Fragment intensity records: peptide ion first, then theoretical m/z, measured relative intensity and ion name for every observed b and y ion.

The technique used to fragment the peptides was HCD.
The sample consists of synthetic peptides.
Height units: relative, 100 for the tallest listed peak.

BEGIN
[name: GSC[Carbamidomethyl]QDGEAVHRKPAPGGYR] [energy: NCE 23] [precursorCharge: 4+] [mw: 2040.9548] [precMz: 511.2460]
peak	m/z	Height	label
1	145.0608	11	b2
2	275.1426	5	y5++
3	305.0914	4	b3
4	433.1500	2	b4
5	436.9143	6	y12+++
6	498.5686	3	b14+++
7	498.9357	20	y14+++
8	537.2780	50	y15+++
9	549.2780	4	y5
10	569.8151	6	y10++
11	579.9642	60	y16+++
12	633.3077	100	y17+++
END

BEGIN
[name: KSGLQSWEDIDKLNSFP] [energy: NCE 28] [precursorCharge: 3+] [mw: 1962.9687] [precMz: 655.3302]
peak	m/z	Height	label
1	116.0706	100	y1
2	263.1390	5	y2
3	394.2085	3	b7++
4	514.2984	7	b5
5	601.3304	11	b6
6	750.8883	7	b13++
7	787.4097	8	b7
8	807.9097	9	b14++
9	820.4199	5	y7
10	846.4174	4	y14++
11	851.4258	20	b15++
12	916.4523	20	b8
13	924.9600	11	b16++
14	1031.4792	8	b9
15	1144.5634	4	b10
16	1259.5902	5	b11
END

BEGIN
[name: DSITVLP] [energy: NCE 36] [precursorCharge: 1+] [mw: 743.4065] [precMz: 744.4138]
peak	m/z	Height	label
1	116.0706	65	y1
2	203.0663	33	b2
3	229.1547	54	y2
4	316.1503	47	b3
5	417.1980	100	b4
6	516.2664	48	b5
END

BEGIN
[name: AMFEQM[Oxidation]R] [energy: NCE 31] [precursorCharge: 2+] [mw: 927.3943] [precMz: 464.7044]
peak	m/z	Height	label
1	175.1190	15	y1
2	203.0849	35	b2
3	322.1544	6	y2
4	350.1533	3	b3
5	363.6656	18	y5++
6	429.1859	4	y6++
7	450.2129	39	y3
8	579.2555	62	y4
9	726.3239	100	y5
10	857.3644	3	y6
END

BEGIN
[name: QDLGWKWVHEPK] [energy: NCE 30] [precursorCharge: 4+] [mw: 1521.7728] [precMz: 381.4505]
peak	m/z	Height	label
1	147.1128	36	y1
2	244.1656	100	y2
3	255.6372	12	y4++
4	305.1714	1	y5++
5	308.5081	1	y7+++
6	370.5345	6	y8+++
7	373.2082	10	y3
8	389.5417	22	y9+++
9	398.2110	16	y6++
10	427.2364	3	y10+++
11	459.5630	1	b11+++
12	462.2585	37	y7++
13	465.5787	1	y11+++
14	510.2671	31	y4
15	583.8089	23	y9++
16	609.3355	18	y5
17	795.4148	33	y6
END

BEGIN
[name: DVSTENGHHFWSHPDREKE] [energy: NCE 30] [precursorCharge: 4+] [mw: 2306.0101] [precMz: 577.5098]
peak	m/z	Height	label
1	148.0604	10	y1
2	215.1026	16	b2
3	276.1554	5	y2
4	302.1347	2	b3
5	387.1931	7	y6++
6	455.7225	4	y7++
7	499.2385	2	y8++
8	554.5905	1	y13+++
9	561.2991	3	y4
10	592.6047	5	y14+++
11	635.6190	9	y15+++
12	665.8124	4	y10++
13	669.3015	18	y16+++
14	698.3122	100	y17+++
15	734.3419	9	y11++
16	773.3788	20	y6
17	831.3820	5	y13++
18	888.4035	6	y14++
19	952.9248	5	y15++
20	1096.4988	2	y18++
END

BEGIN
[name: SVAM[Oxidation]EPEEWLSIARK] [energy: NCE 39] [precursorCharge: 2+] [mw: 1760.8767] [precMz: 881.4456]
peak	m/z	Height	label
1	147.1128	10	y1
2	187.1077	61	b2
3	258.1448	67	b3
4	303.2139	8	y2
5	374.2510	17	y3
6	405.1802	8	b4
7	487.3351	10	y4
8	574.3671	33	y5
9	614.8379	4	y10++
10	687.4512	25	y6
11	873.5305	37	y7
12	1002.5731	23	y8
13	1131.6157	9	y9
14	1228.6685	100	y10
15	1357.7111	17	y11
END

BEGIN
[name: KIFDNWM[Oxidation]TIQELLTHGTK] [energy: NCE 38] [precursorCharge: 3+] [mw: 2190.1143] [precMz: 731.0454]
peak	m/z	Height	label
1	147.1128	38	y1
2	242.1863	21	b2
3	248.1605	6	y2
4	305.1819	68	y3
5	389.2547	15	b3
6	402.7056	4	b6++
7	442.2408	100	y4
8	543.2885	97	y5
9	618.3246	26	b5
10	656.3726	58	y6
11	694.3661	6	y12++
12	769.4567	58	y7
13	804.4039	49	b6
14	898.4993	64	y8
15	951.4393	18	b7
16	972.4879	5	b16++
17	1026.5579	49	y9
18	1052.4869	23	b8
19	1139.6418	20	y10
20	1165.5710	5	b9
21	1240.6896	13	y11
END

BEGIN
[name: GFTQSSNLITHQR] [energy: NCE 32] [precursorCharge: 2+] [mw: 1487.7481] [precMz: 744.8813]
peak	m/z	Height	label
1	175.1190	19	y1
2	205.0972	24	b2
3	303.1775	21	y2
4	306.1448	15	b3
5	440.2365	36	y3
6	521.2354	5	b5
7	528.2833	9	y9++
8	541.2841	79	y4
9	592.3126	9	y10++
10	642.8364	31	y11++
11	654.3682	50	y5
12	716.3706	5	y12++
13	767.4523	26	y6
14	835.3945	7	b8
15	881.4952	30	y7
16	968.5272	57	y8
17	1055.5592	100	y9
18	1183.6178	27	y10
19	1284.6655	11	y11
20	1314.6437	3	b12
END

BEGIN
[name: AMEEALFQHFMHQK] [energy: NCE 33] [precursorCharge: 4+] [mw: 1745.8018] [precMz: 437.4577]
peak	m/z	Height	label
1	147.1128	54	y1
2	203.0849	50	b2
3	275.1714	44	y2
4	332.1275	16	b3
5	368.1799	6	y8+++
6	412.2303	62	y3
7	414.2027	73	y6++
8	461.1701	14	b4
9	478.2320	14	y7++
10	532.2072	6	b5
11	534.2394	33	b13+++
12	543.2708	58	y4
13	551.7662	100	y8++
14	608.3082	30	y9++
15	643.8268	36	y10++
16	690.3392	71	y5
17	708.3481	8	y11++
18	772.8694	8	y12++
19	827.3981	86	y6
20	955.4567	14	y7
21	1102.5251	11	y8
END

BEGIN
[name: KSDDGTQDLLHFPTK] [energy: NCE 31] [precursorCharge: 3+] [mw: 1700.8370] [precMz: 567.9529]
peak	m/z	Height	label
1	147.1128	66	y1
2	216.1343	12	b2
3	248.1605	19	y2
4	252.1084	8	b5++
5	315.1739	47	y5++
6	331.1612	7	b3
7	345.2133	94	y3
8	366.6616	5	b7++
9	371.7159	22	y6++
10	424.1750	16	b8++
11	428.2580	25	y7++
12	446.1881	19	b4
13	485.7715	9	y8++
14	492.2816	73	y4
15	503.2096	6	b5
16	549.8007	8	y9++
17	600.3246	7	y10++
18	604.2573	15	b6
19	605.7886	45	b11++
20	628.8353	28	y11++
21	629.3406	97	y5
22	679.3228	37	b12++
23	686.3488	17	y12++
24	732.3159	7	b7
25	742.4246	48	y6
26	743.8622	21	y13++
27	778.3730	33	b14++
28	787.3783	100	y14++
29	847.3428	47	b8
30	855.5087	18	y7
31	960.4269	26	b9
32	970.5356	27	y8
33	1073.5110	25	b10
34	1210.5698	7	b11
END